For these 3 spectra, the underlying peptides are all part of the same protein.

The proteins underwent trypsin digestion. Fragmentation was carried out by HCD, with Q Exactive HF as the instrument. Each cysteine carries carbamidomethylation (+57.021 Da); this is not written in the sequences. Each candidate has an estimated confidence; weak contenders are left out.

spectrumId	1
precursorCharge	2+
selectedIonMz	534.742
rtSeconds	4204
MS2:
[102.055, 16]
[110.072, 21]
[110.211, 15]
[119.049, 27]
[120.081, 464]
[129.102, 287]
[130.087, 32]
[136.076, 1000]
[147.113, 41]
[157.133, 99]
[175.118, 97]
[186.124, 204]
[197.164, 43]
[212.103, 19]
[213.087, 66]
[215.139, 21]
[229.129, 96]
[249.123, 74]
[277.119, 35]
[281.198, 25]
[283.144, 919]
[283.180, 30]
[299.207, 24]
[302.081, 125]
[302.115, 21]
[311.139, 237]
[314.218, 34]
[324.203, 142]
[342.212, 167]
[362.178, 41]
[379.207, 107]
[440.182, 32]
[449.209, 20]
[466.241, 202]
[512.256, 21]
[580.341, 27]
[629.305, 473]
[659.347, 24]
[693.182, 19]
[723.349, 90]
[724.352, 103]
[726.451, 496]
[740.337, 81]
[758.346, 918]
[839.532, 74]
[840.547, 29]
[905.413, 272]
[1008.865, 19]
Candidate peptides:
- YFEYSGFR: near certain
Fragment ions:
102.055  imm. E
120.081  imm. F
136.076  imm. Y
175.118  y1
249.123  internal FE-CO
277.119  internal FE
283.144  a2
311.139  b2
362.178  y3-NH3
379.207  y3
440.182  b3
466.241  y4
629.305  y5
740.337  y6-H2O
758.346  y6
905.413  y7

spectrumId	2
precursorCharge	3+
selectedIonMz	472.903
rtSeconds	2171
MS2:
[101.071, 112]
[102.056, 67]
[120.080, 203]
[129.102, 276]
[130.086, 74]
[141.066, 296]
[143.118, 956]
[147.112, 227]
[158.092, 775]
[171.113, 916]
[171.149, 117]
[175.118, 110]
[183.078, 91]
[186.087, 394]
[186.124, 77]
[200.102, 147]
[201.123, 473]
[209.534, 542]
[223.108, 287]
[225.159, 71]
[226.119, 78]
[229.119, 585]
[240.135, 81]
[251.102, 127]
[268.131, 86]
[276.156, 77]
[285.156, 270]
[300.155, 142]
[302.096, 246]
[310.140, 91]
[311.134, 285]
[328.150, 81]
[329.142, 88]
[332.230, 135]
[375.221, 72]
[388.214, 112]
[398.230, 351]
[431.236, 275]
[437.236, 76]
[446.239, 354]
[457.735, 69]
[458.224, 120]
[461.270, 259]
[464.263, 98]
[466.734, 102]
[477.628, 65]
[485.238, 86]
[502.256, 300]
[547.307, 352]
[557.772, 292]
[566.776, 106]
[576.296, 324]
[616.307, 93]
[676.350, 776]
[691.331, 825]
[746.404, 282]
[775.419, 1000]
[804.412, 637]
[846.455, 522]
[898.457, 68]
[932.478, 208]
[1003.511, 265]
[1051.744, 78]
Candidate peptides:
- NAVEAQIDDEGKK: near certain
Fragment ions:
101.071  imm. Q
102.056  imm. E
129.102  y1-H2O
130.086  y1-NH3
147.112  y1
158.092  a2
186.087  b2
268.131  b3-NH3
285.156  b3
300.155  internal AVE
302.096  internal DEG
332.230  y3
457.735  y8-H2O²⁺
458.224  y8-NH3²⁺
461.270  y4
466.734  y8²⁺
485.238  b5
502.256  y9²⁺
557.772  y10-H2O²⁺
566.776  y10²⁺
576.296  y5
616.307  y11²⁺
691.331  y6
804.412  y7
932.478  y8
1003.511  y9

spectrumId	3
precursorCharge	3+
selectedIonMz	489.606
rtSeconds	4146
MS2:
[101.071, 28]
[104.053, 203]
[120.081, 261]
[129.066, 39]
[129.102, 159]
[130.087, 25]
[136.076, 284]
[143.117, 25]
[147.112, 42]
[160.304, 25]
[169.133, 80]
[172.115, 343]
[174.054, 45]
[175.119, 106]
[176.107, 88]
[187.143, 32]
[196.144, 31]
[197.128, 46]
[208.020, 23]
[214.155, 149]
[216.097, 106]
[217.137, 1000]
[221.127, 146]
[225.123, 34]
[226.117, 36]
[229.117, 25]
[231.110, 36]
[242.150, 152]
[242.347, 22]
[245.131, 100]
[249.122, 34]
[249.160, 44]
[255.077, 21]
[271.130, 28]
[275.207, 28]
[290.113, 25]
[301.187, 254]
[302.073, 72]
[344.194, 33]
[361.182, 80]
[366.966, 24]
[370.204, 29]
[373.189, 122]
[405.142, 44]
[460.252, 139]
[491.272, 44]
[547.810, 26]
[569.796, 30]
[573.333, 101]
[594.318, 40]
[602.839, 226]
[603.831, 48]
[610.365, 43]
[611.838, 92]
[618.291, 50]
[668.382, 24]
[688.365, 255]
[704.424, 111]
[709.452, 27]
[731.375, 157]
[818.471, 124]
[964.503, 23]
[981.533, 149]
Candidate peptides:
- MIQLYNTLTNKK: near certain
Fragment ions:
101.071  imm. Q
104.053  imm. M
129.102  y1-H2O
130.087  y1-NH3
136.076  imm. Y
147.112  y1
214.155  internal IQ-CO
216.097  internal NT
217.137  a2
242.150  internal IQ
245.131  b2
275.207  y2
344.194  internal TNK
373.189  b3
491.272  y8²⁺
547.810  y9²⁺
602.839  y10-H2O²⁺
611.838  y10²⁺
668.382  y11²⁺
704.424  y6
818.471  y7
964.503  y8-NH3
981.533  y8

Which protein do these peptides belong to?
Cysteine--tRNA ligase (cysS, A0A3S6QMX7, Liquorilactobacillus hordei).

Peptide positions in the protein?
MIQLYNTLTNKK (1-12), YFEYSGFR (53-60), NAVEAQIDDEGKK (337-349).

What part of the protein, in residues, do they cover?
33 of its 473 residues (7%).